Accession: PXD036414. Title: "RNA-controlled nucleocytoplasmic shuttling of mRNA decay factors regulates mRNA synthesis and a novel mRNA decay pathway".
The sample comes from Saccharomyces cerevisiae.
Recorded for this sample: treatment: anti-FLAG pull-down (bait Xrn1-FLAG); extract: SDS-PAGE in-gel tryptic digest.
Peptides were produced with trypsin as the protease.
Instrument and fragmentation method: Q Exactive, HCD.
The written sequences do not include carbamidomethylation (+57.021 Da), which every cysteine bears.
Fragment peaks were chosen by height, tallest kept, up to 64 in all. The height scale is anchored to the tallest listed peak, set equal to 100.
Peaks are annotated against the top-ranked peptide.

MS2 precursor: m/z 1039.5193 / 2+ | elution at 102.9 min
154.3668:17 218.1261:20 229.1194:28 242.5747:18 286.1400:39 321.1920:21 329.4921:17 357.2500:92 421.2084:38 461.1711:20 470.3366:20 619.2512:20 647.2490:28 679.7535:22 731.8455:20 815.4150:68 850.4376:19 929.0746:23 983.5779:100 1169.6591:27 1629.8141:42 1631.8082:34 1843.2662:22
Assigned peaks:
ion	m/z
b2	229.1194
b3	286.1400
y3	357.2500
PSM[Oxidation]E internal	461.1711
y4	470.3366
PSM[Oxidation]EW internal	647.2490
y14 2+	815.4150
y9	983.5779
y10	1169.6591
y14	1629.8141
Top hit: VEGYPSM[Oxidation]EWPTSLDIPLK, probable
PTMs: oxidation on M7 | Calculated monoisotopic mass: 2077.0078 Da | Cleavages seen: 7 of 17 | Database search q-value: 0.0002 | Protein: RNA polymerase-associated protein CTR9 (CTR9, P89105) | Position in protein: 7-24 | Neutral mass: 2077.024 Da | Order not fixed by the main ion series: V1-E2, P5-E8, P10-D14, P16-K18